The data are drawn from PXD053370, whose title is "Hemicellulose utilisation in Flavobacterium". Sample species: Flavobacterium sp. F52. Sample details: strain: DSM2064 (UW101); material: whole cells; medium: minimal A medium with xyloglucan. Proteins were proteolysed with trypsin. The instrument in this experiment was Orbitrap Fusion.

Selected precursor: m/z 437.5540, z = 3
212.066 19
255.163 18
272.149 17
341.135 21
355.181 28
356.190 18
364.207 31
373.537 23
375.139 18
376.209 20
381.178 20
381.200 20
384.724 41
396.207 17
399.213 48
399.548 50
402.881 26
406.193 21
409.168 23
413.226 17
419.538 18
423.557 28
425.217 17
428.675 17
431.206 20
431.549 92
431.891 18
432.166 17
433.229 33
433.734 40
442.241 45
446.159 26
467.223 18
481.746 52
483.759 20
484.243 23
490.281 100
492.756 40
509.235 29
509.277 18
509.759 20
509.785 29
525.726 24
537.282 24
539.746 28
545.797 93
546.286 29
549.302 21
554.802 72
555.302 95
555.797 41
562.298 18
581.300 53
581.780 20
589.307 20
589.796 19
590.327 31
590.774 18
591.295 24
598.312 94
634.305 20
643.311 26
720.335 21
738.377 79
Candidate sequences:
1. DSELKNDSFKK (90%)
Mods: none
Calculated mass: 1309.6514 Da
Mass error: -8.6 ppm
Backbone bonds with an ion: 5 of 10
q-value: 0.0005
Measured neutral mass: 1309.640 Da
Residues the ladder does not order: N6-K11
Explained peaks: 399.213 is y10+++, 399.548 is y10+++ M+1, 431.549 is parent-H2O+++, 433.734 is y7++, 490.281 is y8++, 545.797 is y9-H2O++, 546.286 is y9-NH3++, 554.802 is y9++, 555.302 is y9++ M+1, 589.307 is y10-H2O++, 598.312 is y10++, 738.377 is y6